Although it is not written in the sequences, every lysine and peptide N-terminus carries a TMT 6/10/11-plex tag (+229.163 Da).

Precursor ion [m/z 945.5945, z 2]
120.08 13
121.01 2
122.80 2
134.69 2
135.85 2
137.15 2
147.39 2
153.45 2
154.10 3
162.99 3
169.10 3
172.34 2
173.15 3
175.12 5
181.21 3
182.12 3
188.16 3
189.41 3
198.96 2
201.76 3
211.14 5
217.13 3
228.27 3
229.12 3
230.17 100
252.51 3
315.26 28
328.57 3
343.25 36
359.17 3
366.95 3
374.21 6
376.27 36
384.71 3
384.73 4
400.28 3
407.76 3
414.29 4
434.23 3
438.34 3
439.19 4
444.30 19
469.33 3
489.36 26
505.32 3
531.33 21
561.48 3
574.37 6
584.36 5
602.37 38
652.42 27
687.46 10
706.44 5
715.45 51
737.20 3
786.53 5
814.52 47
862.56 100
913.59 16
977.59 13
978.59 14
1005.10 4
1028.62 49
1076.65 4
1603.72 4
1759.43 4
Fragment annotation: tag ion at 230.17; y5 at 862.56; b5 at 715.45; b8 at 1028.62; b6 at 814.52; b4 at 602.37; y1 at 376.27; b1 at 343.25; a1 at 315.26; y3 at 652.42; y2 at 489.36; b3 at 531.33; b2 at 444.30; b7 at 913.59; y6 M+1 at 978.59; y6 at 977.59; a5 at 687.46; a4 at 574.37; int PLY at 374.21; int PL at 211.14; b4-18 at 584.36; a6 at 786.53; y7 at 1076.65
Proposed sequence: LTSALVVDPLYLK
How sure: very likely
Could also be: none found
Modifications: only the fixed ones
Elemental formula: C84[13C]8H154N16[15N]2O23
Monoisotopic mass: 1889.1643 Da
Error: +5.3 ppm
Share of listed intensity explained: 83%
Taxon: Drosophila melanogaster
Precursor neutral mass: 1889.174 Da
Order not shown by the fragments: P9-L10

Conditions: The biological material was derived from Drosophila melanogaster. The digest was prepared with trypsin. Data were collected with HCD fragmentation on Orbitrap Fusion.